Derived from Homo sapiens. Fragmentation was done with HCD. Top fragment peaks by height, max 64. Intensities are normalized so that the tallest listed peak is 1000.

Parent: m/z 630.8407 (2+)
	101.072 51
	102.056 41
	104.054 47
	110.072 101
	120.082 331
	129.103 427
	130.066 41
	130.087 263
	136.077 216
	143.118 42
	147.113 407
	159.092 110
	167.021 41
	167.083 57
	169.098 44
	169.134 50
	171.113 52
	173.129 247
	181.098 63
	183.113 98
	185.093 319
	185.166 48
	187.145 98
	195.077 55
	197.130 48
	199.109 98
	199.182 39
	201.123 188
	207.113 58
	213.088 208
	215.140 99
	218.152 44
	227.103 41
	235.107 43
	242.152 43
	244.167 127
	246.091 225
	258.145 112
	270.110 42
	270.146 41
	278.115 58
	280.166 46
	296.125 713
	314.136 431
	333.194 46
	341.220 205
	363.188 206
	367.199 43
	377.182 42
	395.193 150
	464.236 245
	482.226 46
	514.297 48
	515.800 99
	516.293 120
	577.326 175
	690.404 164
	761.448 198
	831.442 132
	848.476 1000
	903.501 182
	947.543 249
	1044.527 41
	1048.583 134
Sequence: DPTVSALLTSEK (high)
Precursor mass error: +4.7 ppm
Matched intensity: 70%
Bond coverage: 9 of 11
Protein: Glutathione S-transferase omega-1 (GSTO1, P78417)
Location: 209-220
Organism: Homo sapiens
Stretches of unproven order: D1-P2, S10-E11
Assignments: y1 at 147.113, y3 at 363.188, y4 at 464.236, y5 at 577.326, y6 at 690.404, y7 at 761.448, y8 at 848.476, y9 at 947.543, y10 at 1048.583, b2 at 213.088, b3 at 314.136, y1-18 at 129.103, y1-17 at 130.087, y2-18 at 258.145, y8-17 at 831.442, b2-18 at 195.077, b3-18 at 296.125, b4-18 at 395.193, b5-18 at 482.226, a2 at 185.093, int(PT-28) at 171.113, int(TV-28) at 173.129, int(PT-18) at 181.098, int(TV-18) at 183.113, int(LT-28) at 187.145, int(LT-18) at 197.130, int(PT) at 199.109, int(TV) at 201.123, int(LT) at 215.140, imm(E) at 102.056